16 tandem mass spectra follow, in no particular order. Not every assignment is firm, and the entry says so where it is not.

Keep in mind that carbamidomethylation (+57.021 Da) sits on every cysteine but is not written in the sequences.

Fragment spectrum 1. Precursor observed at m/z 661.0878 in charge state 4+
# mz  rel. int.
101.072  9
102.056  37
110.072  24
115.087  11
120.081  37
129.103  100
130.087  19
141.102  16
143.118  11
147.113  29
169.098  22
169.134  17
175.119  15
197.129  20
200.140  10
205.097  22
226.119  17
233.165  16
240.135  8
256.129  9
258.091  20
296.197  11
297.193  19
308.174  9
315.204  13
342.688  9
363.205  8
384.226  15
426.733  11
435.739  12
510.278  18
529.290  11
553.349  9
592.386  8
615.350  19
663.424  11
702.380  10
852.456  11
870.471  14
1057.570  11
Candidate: KTAT(ph)PAEEAEPAKPVVAPASPENKK picked at isotope +1
Probability correct: 50%
Also possible: KT(ph)ATPAEEAEPAKPVVAPASPENKK picked at isotope +1 (10%)
Positional isomers that this scan does not fully resolve.
Peak assignments for the leading candidate: 147.113: y1 | 615.350: y5 | 308.174: y5^2 | 702.380: y6 | 870.471: y8 | 435.739: y8^2 | 129.103: y1-H2O | 130.087: y1-NH3 | 342.688: y6-H2O^2 | 852.456: y8-H2O | 426.733: y8-H2O^2 | 384.226: b4-H3PO4 | 240.135: internal APA | 256.129: internal PAS | 296.197: internal PVV | 297.193: internal PAK | 592.386: internal PAKPVV | 102.056: imm(E)

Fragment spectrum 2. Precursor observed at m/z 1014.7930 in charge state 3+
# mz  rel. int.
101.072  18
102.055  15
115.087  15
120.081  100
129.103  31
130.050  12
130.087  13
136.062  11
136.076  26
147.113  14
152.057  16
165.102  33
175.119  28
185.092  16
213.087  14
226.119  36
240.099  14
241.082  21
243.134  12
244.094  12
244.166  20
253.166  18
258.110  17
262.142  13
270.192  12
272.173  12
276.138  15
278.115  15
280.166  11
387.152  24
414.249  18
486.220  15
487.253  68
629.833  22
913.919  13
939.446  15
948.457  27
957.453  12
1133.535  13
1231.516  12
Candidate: IRPSS(ph)DFYGQPQSGQVQGNAELDPQDK picked at isotope +1
Probability correct: 30%
Also possible: IRPS(ph)SDFYGQPQSGQVQGNAELDPQDK picked at isotope +1 (25%)
Positional isomers that this scan does not fully resolve.
Peak assignments for the leading candidate: 147.113: y1 | 262.142: y2 | 487.253: y4 | 270.192: b2 | 1231.516: b10 | 129.103: y1-H2O | 130.087: y1-NH3 | 253.166: b2-NH3 | 175.119: b3-H2O^2 | 948.457: b8-H3PO4 | 1133.535: b10-H3PO4 | 185.092: internal PS | 213.087: internal DP | 226.119: internal QP | 243.134: internal EL | 244.094: internal QD | 101.072: imm(Q) | 102.055: imm(E) | 120.081: imm(F) | 136.076: imm(Y)

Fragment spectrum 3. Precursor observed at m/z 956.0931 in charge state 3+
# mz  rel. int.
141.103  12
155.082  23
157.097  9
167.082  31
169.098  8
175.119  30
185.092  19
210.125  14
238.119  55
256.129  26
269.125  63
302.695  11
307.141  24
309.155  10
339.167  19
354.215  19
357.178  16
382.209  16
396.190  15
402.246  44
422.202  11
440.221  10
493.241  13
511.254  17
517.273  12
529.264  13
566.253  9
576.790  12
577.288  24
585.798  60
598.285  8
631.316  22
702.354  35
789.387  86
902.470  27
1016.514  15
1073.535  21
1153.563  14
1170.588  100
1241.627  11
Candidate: PSATTASTN(deam)GANGASAS(ph)PAPGNLSANDNIR picked at isotope +1
Probability correct: 50%
Also possible: PSATTASTNGAN(deam)GASAS(ph)PAPGNLSANDNIR picked at isotope +1 (40%)
Peak assignments for the leading candidate: 175.119: y1 | 402.246: y3 | 517.273: y4 | 631.316: y5 | 702.354: y6 | 789.387: y7 | 902.470: y8 | 1016.514: y9 | 1073.535: y10 | 1170.588: y11 | 585.798: y11^2 | 1241.627: y12 | 185.092: b2 | 256.129: b3 | 357.178: b4 | 529.264: b6 | 1153.563: y11-NH3 | 576.790: y11-H2O^2 | 577.288: y11-NH3^2 | 167.082: b2-H2O | 238.119: b3-H2O | 339.167: b4-H2O | 511.254: b6-H2O | 598.285: b7-H2O | 157.097: a2 | 141.103: internal PA-CO | 155.082: internal PG | 169.098: internal PA | 269.125: internal PGN | 382.209: internal PGNL

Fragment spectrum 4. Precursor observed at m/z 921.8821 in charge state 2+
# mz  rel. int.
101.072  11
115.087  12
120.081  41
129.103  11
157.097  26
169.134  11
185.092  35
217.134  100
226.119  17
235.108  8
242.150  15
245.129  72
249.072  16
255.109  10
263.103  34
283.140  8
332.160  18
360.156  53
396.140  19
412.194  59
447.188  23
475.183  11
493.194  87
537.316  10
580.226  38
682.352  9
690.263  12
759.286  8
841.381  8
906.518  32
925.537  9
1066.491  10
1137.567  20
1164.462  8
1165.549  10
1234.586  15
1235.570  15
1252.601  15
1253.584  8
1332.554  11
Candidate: DRAS(ph)PTSSGPQVSPFDD
Probability correct: 85%
Order not shown by the fragments: D1-Q11
Peak assignments: 249.072: y2 | 396.140: y3 | 493.194: y4 | 580.226: y5 | 1164.462: b11 | 475.183: y4-H2O | 255.109: b2-NH3 | 412.194: b4-H3PO4 | 690.263: b6-H2O | 841.381: b9-H3PO4 | 1066.491: b11-H3PO4 | 1252.601: b13-H3PO4 | 1332.554: b13-H2O | 283.140: internal GPQ | 332.160: internal SPF | 360.156: internal PFD | 447.188: internal SPFD | 101.072: imm(Q) | 120.081: imm(F)

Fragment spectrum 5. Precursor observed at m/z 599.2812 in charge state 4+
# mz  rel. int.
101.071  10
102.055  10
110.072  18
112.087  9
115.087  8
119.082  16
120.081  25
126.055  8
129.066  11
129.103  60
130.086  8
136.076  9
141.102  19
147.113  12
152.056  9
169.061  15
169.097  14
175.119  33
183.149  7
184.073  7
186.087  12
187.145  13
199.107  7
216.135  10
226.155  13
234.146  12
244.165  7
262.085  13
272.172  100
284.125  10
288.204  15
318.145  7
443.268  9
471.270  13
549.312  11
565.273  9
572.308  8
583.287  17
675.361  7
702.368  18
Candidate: GQGNGDRPATAELS(ph)KEPLEESK picked at isotope +1
Probability correct: 40%
Also possible: GQGNGDRPAT(ph)AELSKEPLEESK picked at isotope +1 (20%)
Positional isomers that this scan does not fully resolve.
Peak assignments for the leading candidate: 147.113: y1 | 234.146: y2 | 702.368: y6 | 186.087: b2 | 129.103: y1-H2O | 130.086: y1-NH3 | 216.135: y2-H2O | 169.061: b2-NH3 | 101.071: imm(Q) | 102.055: imm(E) | 112.087: imm(R-NH3)

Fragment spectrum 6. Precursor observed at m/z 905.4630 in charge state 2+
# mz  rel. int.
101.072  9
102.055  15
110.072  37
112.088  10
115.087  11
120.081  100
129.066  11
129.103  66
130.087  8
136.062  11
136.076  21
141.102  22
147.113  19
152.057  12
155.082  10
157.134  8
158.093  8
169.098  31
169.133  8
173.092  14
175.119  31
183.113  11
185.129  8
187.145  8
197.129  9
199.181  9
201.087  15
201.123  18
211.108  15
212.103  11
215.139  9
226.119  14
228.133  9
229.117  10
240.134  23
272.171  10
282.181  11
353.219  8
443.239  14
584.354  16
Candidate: APALALNSHAS(ph)LPSRPK
Probability correct: 30%
Also possible: TIVEDSEQGHARSKPR (20%); APALALNS(ph)HASLPSRPK (10%)
Peak assignments for the leading candidate: 147.113: y1 | 584.354: y5 | 169.098: b2 | 240.134: b3 | 353.219: b4 | 129.103: y1-H2O | 130.087: y1-NH3 | 141.102: a2 | 282.181: internal PAL | 110.072: imm(H) | 112.088: imm(R-NH3)

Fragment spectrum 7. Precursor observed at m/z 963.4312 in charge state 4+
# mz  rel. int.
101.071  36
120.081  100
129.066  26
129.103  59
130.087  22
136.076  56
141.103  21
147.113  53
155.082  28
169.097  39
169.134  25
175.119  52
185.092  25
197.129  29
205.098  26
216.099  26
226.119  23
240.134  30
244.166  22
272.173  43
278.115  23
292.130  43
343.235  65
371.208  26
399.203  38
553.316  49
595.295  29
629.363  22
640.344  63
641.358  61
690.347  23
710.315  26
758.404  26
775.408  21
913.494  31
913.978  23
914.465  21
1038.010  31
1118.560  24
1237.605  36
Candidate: no reliable match

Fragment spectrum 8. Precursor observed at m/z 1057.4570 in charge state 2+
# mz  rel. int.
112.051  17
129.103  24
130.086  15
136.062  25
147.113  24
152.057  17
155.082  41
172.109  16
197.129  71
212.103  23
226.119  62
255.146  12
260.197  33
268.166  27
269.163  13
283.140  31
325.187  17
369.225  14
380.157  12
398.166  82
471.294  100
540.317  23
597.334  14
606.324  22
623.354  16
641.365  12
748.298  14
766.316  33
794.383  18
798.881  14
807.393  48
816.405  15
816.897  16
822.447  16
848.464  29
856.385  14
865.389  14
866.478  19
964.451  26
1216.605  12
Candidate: LT(ph)APGAGN(deam)GGGGASPGATS(ph)PNLK picked at isotope +1
Probability correct: 80%
Also possible: LTAPGAGNGGGGAS(ph)PGATS(ph)PNLK picked at isotope +2 (5%)
Peak assignments for the leading candidate: 147.113: y1 | 260.197: y2 | 471.294: y4 | 964.451: y9 | 129.103: y1-H2O | 130.086: y1-NH3 | 540.317: y5-H3PO4 | 641.365: y6-H3PO4 | 866.478: y9-H3PO4 | 865.389: y20-H2O^2 | 197.129: b2-H3PO4 | 268.166: b3-H3PO4 | 226.119: internal APG | 283.140: internal PGAG | 325.187: internal PNL | 398.166: internal PGAGN(deam)

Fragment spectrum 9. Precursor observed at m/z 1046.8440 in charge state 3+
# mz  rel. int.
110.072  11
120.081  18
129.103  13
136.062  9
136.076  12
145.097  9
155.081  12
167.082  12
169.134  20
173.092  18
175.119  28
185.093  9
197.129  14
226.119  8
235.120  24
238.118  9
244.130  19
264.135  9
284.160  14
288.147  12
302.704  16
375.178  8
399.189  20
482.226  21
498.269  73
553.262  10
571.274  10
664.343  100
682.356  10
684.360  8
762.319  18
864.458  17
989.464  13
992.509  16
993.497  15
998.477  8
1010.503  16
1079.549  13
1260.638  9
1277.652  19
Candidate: SPSPGTLANANPGLPVSDTALSGASLPS(ph)PPER picked at isotope +1
Probability correct: 60%
Peak assignments: 175.119: y1 | 498.269: y4 | 762.319: y6 | 185.093: b2 | 1010.503: b11 | 1277.652: b14 | 664.343: y6-H3PO4 | 864.458: y8-H3PO4 | 992.509: y10-H3PO4 | 1079.549: y11-H3PO4 | 167.082: b2-H2O | 1260.638: b14-NH3 | 244.130: a3 | 145.097: internal TA-CO | 155.081: internal PG | 169.134: internal PV-CO | 173.092: internal TA | 197.129: internal PV | 284.160: internal PVS | 399.189: internal PVSD | 571.274: internal PVSDTA

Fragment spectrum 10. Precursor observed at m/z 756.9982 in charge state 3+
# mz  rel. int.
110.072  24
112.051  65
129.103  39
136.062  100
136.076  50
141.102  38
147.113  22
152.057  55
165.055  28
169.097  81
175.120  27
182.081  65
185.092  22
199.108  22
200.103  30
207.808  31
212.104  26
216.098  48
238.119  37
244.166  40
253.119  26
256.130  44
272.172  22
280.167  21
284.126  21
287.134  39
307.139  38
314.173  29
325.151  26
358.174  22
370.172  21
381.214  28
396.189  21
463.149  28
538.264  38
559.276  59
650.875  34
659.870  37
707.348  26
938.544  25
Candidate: SQAAAASGASSPAPNAS(ph)PAPASSAY
Probability correct: 25%
Also possible: SQAAAASGASS(ph)PAPNASPAPASSAY (10%)
Positional isomers that this scan does not fully resolve.
Peak assignments for the leading candidate: 182.081: y1 | 253.119: y2 | 216.098: b2 | 287.134: b3 | 358.174: b4 | 136.076: imm(Y)

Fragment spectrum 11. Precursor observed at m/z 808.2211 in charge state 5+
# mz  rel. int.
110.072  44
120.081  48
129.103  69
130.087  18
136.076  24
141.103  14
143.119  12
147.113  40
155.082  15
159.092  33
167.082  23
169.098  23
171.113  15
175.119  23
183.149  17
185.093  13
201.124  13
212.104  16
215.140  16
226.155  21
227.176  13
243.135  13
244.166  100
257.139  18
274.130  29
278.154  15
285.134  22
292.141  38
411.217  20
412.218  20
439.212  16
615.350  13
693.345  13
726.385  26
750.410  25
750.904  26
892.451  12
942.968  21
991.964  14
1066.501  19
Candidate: APATTVGQPSLNPLSRPVPIDGSVT(ph)PPAHPTADGLWIPK picked at isotope +2
Probability correct: 30%
Also possible: APATTVGQPS(ph)LNPLSRPVPIDGSVTPPAHPTADGLWIPK picked at isotope +2 (10%); APATTVGQPSLNPLSRPVPIDGS(ph)VTPPAHPTADGLWIPK picked at isotope +2 (10%); APATTVGQPSLNPLS(ph)RPVPIDGSVTPPAHPTADGLWIPK picked at isotope +2 (5%)
Positional isomers that this scan does not fully resolve.
Peak assignments for the leading candidate: 147.113: y1 | 244.166: y2 | 412.218: y11^3 | 750.410: y14^2 | 169.098: b2 | 726.385: b8 | 129.103: y1-H2O | 130.087: y1-NH3 | 226.155: y2-H2O | 892.451: b10-H2O | 141.103: a2 | 110.072: imm(H) | 159.092: imm(W)

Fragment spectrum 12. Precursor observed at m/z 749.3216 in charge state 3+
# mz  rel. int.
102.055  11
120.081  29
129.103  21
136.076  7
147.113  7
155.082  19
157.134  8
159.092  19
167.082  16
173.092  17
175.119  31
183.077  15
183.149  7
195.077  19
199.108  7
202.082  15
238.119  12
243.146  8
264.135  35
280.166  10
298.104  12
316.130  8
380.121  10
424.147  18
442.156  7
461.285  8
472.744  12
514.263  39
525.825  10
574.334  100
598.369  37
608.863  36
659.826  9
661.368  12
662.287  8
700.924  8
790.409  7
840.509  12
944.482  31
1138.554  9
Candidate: EADSGFWEPTT(ph)PGEAEASKR picked at isotope +1
Probability correct: 80%
Peak assignments: 175.119: y1 | 461.285: y4 | 661.368: y6 | 790.409: y7 | 944.482: y9 | 472.744: y9^2 | 514.263: y10-H3PO4^2 | 183.077: b2-H2O | 298.104: b3-H2O | 442.156: b5-H2O | 102.055: a1 | 173.092: a2 | 380.121: internal PTT(ph) | 120.081: imm(F) | 159.092: imm(W)

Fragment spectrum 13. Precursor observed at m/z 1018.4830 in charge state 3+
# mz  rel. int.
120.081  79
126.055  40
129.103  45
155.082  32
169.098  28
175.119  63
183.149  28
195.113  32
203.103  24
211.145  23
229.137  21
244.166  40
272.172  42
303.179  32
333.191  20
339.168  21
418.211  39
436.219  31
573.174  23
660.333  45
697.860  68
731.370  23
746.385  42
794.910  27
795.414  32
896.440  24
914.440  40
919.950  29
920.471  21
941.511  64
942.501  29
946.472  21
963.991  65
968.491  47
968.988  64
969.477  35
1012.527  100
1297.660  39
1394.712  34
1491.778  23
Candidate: QGTPGSVTGFP(ox)PPS(ph)GPPPPGMAPLAPTEGTR picked at isotope +2
Probability correct: 20%
Also possible: QGTPGSVTGFPP(ox)PS(ph)GPPPPGMAPLAPTEGTR picked at isotope +2 (20%); QGTPGSVTGFPPP(ox)S(ph)GPPPPGMAPLAPTEGTR picked at isotope +2 (20%); QGTP(ox)GSVTGFPPPS(ph)GPPPPGMAPLAPTEGTR picked at isotope +2 (15%)
Positional isomers that this scan does not fully resolve.
Peak assignments for the leading candidate: 175.119: y1 | 333.191: y3 | 660.333: y6 | 731.370: y7 | 941.511: y9 | 1297.660: y13 | 1394.712: y14 | 697.860: y14^2 | 1491.778: y15 | 746.385: y15^2 | 794.910: y16^2 | 914.440: b10-H2O | 155.082: internal PG | 169.098: internal AP | 183.149: internal PL-CO | 195.113: internal PP | 211.145: internal PL | 120.081: imm(F) | 795.414: y16^2+i

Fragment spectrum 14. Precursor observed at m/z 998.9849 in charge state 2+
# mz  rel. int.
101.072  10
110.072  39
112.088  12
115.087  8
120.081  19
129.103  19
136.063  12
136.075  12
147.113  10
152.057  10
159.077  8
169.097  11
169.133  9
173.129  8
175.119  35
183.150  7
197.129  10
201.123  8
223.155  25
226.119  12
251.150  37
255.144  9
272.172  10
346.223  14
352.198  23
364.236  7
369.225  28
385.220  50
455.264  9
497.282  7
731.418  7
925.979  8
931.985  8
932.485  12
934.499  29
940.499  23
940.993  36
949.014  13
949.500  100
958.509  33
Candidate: RIDQYLS(ph)SSQQIQPPR picked at isotope +1
Probability correct: 30%
Also possible: RIDQYLSS(ph)SQQIQPPR picked at isotope +1 (25%); RIDQYLSSS(ph)QQIQPPR picked at isotope +1 (20%)
Positional isomers that this scan does not fully resolve.
Peak assignments for the leading candidate: 175.119: y1 | 272.172: y2 | 369.225: y3 | 497.282: y4 | 385.220: b3 | 255.144: y2-NH3 | 352.198: y3-NH3 | 949.500: p-H3PO4^2 | 101.072: imm(Q) | 112.088: imm(R-NH3) | 136.075: imm(Y)

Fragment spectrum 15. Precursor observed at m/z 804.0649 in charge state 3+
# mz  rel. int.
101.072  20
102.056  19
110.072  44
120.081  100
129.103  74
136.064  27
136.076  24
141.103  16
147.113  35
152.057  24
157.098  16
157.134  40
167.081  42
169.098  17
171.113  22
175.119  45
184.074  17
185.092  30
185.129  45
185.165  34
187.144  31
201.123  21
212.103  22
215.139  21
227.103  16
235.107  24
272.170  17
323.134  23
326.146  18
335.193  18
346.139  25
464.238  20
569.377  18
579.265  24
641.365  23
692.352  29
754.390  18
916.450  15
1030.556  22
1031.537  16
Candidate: ALLGQNSPTPSISGTT(ph)LLDESTK
Probability correct: 25%
Also possible: ALLGQNSPTPSIS(ph)GTTLLDESTK (25%); ALLGQNSPTPSISGT(ph)TLLDESTK (20%); ALLGQNS(ph)PTPSISGTTLLDESTK (10%)
Positional isomers that this scan does not fully resolve.
Peak assignments for the leading candidate: 147.113: y1 | 335.193: y3 | 464.238: y4 | 579.265: y5 | 692.352: y6 | 185.129: b2 | 129.103: y1-H2O | 157.134: a2 | 101.072: imm(Q) | 102.056: imm(E)

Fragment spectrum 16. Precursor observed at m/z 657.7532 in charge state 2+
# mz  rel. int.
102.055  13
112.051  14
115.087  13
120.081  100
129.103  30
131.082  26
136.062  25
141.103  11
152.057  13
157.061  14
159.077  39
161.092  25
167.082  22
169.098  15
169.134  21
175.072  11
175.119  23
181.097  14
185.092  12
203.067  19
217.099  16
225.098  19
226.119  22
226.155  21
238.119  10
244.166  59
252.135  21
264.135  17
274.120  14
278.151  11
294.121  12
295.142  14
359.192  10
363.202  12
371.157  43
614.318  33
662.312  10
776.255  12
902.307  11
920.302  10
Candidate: SHS(ph)PSAESGFSAA
Probability correct: 75%
Also possible: SHSPS(ph)AESGFSAA (5%)
Positional isomers that this scan does not fully resolve.
Peak assignments for the leading candidate: 161.092: y2 | 225.098: b2 | 776.255: b7 | 920.302: b9 | 294.121: b3-H3PO4 | 902.307: b9-H2O | 102.055: imm(E) | 120.081: imm(F)

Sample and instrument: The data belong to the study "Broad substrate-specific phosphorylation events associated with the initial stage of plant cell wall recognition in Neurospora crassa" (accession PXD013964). Sample organism: Neurospora crassa. Proteins were subjected to digestion with trypsin. Mass spectrometer used: Q Exactive.